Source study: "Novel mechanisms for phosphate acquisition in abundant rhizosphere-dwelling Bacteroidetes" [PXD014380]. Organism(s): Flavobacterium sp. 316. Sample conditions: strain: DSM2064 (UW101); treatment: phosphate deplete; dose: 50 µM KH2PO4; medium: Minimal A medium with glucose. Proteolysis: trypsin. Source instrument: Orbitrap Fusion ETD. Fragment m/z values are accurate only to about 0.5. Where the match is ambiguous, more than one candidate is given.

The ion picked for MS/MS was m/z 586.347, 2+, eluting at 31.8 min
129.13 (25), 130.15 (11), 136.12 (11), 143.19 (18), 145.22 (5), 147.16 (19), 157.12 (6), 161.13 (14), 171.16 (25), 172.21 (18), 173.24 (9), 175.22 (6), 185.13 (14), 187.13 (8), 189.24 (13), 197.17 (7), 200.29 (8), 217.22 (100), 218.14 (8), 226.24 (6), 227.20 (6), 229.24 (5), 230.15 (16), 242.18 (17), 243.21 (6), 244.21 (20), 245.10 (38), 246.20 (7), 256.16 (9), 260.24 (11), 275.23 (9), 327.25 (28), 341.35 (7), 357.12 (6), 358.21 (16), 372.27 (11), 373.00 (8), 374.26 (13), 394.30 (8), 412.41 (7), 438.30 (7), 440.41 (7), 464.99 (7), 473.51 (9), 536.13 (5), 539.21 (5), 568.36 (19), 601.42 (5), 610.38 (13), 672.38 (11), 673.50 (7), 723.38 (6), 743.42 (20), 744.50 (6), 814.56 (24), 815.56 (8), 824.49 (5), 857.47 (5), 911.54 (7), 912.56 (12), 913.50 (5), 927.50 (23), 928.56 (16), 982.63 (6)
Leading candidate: MILAAAQTKPK
Confidence: 0.99
Mods: none; Molecular formula: C52H94N14O14S; Theoretical neutral mass: 1170.6795 Da; Share of listed intensity explained: 43%; Cleavages seen: 8 of 10; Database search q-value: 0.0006; Measured neutral mass: 1170.679 Da; Order not fixed by the main ion series: M1-I2, Q7-T8
Interpreted peaks:
129.13 25 y1-H2O
130.15 11 unknown
136.12 11 unknown
143.19 18 unknown
145.22 5 unknown
147.16 19 y1
157.12 6 unknown
161.13 14 unknown
171.16 25 unknown
172.21 18 unknown
173.24 9 unknown
175.22 6 unknown
185.13 14 unknown
187.13 8 unknown
189.24 13 unknown
197.17 7 unknown
200.29 8 unknown
217.22 100 a2
218.14 8 unknown
226.24 6 y2-H2O
227.20 6 unknown
229.24 5 unknown
230.15 16 unknown
242.18 17 unknown
243.21 6 unknown
244.21 20 y2
245.10 38 b2
246.20 7 unknown
256.16 9 unknown
260.24 11 unknown
275.23 9 unknown
327.25 28 unknown
341.35 7 unknown
357.12 6 unknown
358.21 16 b3
372.27 11 y3
373.00 8 unknown
374.26 13 unknown
394.30 8 unknown
412.41 7 unknown
438.30 7 unknown
440.41 7 unknown
464.99 7 unknown
473.51 9 unknown
536.13 5 unknown
539.21 5 unknown
568.36 19 unknown
601.42 5 y5
610.38 13 unknown
672.38 11 y6
673.50 7 unknown
723.38 6 unknown
743.42 20 y7
744.50 6 y7 iso1
814.56 24 y8
815.56 8 y8 iso1
824.49 5 unknown
857.47 5 unknown
911.54 7 b9-NH3
912.56 12 unknown
913.50 5 unknown
927.50 23 y9
928.56 16 b9
982.63 6 unknown